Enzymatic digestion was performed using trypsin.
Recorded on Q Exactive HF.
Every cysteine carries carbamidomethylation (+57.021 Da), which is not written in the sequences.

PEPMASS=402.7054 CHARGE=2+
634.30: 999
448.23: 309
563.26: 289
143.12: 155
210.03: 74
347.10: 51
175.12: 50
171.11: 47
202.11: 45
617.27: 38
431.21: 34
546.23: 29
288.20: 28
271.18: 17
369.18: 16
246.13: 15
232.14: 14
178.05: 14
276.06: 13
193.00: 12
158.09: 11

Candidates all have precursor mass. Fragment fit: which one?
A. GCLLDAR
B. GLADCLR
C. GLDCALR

Select B (GLADCLR).

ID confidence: 99%
Assignments:
| m/z | ion |
|---|---|
| 175.12 | y1 +R |
| 288.20 | y2 +L |
| 448.23 | y3 +C |
| 563.26 | y4 +D |
| 634.30 | y5 +A |
| 171.11 | b2 +GL |
| 158.09 | y1-NH3 |
| 271.18 | y2-NH3 |
| 431.21 | y3-NH3 |
| 546.23 | y4-NH3 |
| 617.27 | y5-NH3 |
| 143.12 | a2 |
| 276.06 | DC internal |
| 347.10 | ADC internal |